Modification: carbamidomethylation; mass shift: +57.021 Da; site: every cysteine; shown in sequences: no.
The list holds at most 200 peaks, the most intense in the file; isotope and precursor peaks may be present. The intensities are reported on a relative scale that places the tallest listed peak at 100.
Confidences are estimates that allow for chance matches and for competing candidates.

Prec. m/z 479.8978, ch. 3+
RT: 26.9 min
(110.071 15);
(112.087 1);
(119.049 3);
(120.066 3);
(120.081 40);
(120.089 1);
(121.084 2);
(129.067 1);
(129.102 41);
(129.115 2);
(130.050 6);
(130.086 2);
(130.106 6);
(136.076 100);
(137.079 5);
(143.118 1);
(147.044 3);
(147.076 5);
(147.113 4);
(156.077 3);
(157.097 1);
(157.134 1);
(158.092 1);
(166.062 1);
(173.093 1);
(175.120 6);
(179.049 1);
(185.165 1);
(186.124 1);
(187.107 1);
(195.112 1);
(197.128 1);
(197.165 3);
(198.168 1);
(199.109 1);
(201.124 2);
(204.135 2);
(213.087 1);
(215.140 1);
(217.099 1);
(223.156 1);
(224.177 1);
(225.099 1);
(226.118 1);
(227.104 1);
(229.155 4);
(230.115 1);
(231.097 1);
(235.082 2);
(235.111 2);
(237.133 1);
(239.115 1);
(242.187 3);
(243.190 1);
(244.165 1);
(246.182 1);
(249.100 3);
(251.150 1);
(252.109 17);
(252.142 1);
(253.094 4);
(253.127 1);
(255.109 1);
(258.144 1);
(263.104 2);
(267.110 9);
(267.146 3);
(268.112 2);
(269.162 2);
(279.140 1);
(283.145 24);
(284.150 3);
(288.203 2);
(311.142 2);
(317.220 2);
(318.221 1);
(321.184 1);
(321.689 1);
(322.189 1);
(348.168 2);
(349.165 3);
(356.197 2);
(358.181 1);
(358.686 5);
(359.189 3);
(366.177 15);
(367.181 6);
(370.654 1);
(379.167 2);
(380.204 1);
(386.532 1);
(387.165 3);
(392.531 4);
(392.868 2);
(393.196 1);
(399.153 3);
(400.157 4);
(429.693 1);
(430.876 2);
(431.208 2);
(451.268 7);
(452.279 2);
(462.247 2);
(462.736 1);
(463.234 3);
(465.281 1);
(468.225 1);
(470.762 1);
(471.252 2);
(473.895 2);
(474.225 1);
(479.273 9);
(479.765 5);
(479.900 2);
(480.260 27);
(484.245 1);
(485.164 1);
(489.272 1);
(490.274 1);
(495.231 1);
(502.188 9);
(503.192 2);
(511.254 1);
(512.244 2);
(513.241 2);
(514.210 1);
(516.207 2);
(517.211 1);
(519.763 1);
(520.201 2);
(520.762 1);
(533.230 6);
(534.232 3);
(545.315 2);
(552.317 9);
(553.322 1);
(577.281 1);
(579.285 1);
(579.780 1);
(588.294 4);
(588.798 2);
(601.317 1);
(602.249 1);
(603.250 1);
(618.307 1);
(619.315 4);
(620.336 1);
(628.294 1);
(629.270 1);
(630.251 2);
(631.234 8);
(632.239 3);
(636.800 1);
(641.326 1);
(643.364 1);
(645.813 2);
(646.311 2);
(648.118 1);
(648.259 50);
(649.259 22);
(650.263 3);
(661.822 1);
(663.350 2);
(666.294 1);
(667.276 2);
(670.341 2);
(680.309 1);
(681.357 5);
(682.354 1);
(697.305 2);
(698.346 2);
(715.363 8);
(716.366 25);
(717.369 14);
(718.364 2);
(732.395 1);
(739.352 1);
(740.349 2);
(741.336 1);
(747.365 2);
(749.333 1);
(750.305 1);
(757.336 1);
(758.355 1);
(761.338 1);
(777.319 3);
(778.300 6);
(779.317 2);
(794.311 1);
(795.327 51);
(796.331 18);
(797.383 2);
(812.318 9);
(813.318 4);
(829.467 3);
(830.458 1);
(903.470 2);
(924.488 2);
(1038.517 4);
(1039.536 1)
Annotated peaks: y1 at 175.120; y2 at 288.203; y3 at 451.268; y4 at 552.317; y5 at 681.357; y7 at 924.488; y7++ at 462.736; y8 at 1038.517; y8++ at 519.763; y9++ at 588.294; y9+++ at 392.531; y10++ at 645.813; y10+++ at 430.876; b2 at 263.104; b3 at 400.157; b4 at 514.210; b6 at 757.336; b6++ at 379.167; y1-NH3 at 158.092; y5-H2O at 663.350; y8-NH3++ at 511.254; y9-H2O++ at 579.285; y9-NH3++ at 579.780; y10-H2O++ at 636.800; b6-NH3++ at 370.654; a2 at 235.111; precursor-H2O+++ at 473.895; precursor+++ at 479.900; internal HNK at 380.204; internal DHNK at 495.231; imm. H at 110.071; imm. R-NH3 at 112.087; imm. F at 120.081; imm. R at 129.115; imm. Y at 136.076; imm. F M+1 at 121.084; imm. Y M+1 at 137.079; y9+++ M+1 at 392.868; y10+++ M+1 at 431.208; y4 M+1 at 553.322; y9++ M+1 at 588.798; y10++ M+1 at 646.311
Putative IDs:
1. FDHNKDETYLR (fairly confident, 95%)
Modified residues: none; Molecular formula: C63H92N18O21; Calculated mass: 1436.6684 Da; Error: +2.2 ppm; Cleavages seen: 9 of 10; Species: Danio rerio; Measured neutral mass: 1436.672 Da

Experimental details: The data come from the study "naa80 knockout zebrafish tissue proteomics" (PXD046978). Sample species: Danio rerio. The sample: material: gut; genotype: wild type. Digestion of the proteins employed trypsin. Fragmentation was carried out by HCD, with Orbitrap Exploris 480 as the instrument.